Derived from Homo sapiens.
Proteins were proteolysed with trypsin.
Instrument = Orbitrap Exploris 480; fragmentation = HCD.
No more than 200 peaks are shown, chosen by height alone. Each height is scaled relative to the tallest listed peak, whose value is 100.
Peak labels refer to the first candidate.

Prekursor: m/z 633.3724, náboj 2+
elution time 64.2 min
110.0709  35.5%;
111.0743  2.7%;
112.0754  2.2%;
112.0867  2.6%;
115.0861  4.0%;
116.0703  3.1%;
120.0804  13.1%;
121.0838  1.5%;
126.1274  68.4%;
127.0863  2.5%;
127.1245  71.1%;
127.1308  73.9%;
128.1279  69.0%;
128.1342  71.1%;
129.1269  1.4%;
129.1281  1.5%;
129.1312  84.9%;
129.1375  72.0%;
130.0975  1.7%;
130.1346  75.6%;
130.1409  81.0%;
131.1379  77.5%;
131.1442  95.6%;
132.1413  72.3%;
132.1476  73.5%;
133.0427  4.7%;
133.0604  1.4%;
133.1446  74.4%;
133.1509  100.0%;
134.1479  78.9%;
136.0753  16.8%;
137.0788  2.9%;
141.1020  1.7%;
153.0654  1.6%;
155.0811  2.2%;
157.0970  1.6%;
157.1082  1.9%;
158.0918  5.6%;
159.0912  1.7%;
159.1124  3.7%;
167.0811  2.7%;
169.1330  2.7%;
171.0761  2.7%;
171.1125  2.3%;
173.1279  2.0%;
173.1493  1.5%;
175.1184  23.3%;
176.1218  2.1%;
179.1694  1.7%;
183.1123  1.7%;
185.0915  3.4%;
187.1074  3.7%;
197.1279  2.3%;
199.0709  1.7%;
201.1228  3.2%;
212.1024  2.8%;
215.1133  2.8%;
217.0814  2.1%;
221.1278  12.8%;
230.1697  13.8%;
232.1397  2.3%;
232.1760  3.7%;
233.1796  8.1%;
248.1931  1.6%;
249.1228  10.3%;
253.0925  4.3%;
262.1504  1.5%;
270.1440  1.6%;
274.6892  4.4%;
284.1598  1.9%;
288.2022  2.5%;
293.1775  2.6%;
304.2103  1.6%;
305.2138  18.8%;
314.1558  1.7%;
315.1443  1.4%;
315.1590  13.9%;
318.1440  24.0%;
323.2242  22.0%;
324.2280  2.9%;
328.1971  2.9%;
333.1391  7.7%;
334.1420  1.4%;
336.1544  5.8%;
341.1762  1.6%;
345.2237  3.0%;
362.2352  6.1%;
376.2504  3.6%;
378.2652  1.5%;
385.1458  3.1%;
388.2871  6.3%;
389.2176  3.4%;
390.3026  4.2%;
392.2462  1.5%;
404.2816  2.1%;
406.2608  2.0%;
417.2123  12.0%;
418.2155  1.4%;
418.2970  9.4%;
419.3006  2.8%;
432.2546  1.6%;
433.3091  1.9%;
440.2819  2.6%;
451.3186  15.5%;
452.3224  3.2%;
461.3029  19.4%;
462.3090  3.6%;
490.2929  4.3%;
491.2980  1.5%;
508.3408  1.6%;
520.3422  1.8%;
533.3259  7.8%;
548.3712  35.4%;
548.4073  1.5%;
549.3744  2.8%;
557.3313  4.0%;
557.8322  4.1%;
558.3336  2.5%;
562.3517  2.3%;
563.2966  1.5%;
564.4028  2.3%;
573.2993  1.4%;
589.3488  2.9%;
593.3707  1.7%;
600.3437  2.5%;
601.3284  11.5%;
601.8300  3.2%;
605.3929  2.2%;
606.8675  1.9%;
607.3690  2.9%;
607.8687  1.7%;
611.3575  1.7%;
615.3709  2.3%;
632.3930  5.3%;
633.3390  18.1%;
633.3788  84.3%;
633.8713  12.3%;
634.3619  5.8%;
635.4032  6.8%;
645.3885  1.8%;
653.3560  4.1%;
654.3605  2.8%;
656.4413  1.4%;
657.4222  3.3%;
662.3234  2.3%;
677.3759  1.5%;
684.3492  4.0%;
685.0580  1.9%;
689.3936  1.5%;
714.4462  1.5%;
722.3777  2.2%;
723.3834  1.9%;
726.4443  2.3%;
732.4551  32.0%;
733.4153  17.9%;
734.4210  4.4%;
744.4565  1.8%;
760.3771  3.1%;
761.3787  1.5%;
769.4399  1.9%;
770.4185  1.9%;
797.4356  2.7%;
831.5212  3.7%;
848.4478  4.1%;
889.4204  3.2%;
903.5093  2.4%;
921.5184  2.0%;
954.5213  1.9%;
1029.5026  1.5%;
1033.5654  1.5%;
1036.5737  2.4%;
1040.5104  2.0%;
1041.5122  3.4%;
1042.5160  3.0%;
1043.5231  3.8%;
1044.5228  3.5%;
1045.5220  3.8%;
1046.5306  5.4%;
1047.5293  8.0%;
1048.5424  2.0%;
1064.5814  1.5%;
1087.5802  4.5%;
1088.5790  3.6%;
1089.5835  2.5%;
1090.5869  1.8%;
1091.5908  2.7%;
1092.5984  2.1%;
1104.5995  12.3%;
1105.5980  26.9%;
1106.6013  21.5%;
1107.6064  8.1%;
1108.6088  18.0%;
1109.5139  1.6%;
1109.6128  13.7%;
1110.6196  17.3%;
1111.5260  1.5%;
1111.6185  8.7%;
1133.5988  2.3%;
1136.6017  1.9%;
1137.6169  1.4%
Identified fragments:
175.1184 y1+
232.1397 y2+
345.2237 y3+
432.2546 y4+
733.4153 y7+
848.4478 y8+
418.2970 b1+
533.3259 b2+
921.5184 b6+
157.1082 y1-H2O+
158.0918 y1-NH3+
215.1133 y2-NH3+
328.1971 y3-NH3+
903.5093 b6-H2O+
390.3026 a1+
112.0867 R-NH3 immonium
305.2138 cleaved tag
126.1274 reporter ion
127.1245 reporter ion
127.1308 reporter ion
128.1279 reporter ion
128.1342 reporter ion
129.1269 reporter ion
129.1281 reporter ion
129.1312 reporter ion
129.1375 reporter ion
130.1346 reporter ion
130.1409 reporter ion
131.1379 reporter ion
131.1442 reporter ion
132.1413 reporter ion
132.1476 reporter ion
133.1446 reporter ion
133.1509 reporter ion
134.1479 reporter ion
176.1218 y1+ M+1
419.3006 b1+ M+1
734.4210 y7+ M+1
Possible identities:
1. [+304.2071]-LDVTTSIGR [good]
Mods: a TMTpro tag on the N-terminus; Calculated monoisotopic mass: 1264.7312 Da; Mass error: -0.7 ppm; Share of listed intensity explained: 60%; Backbone bonds with an ion: 6 of 8; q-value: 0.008; From protein: Apolipoprotein B-100 (APOB, P04114); Organism: Homo sapiens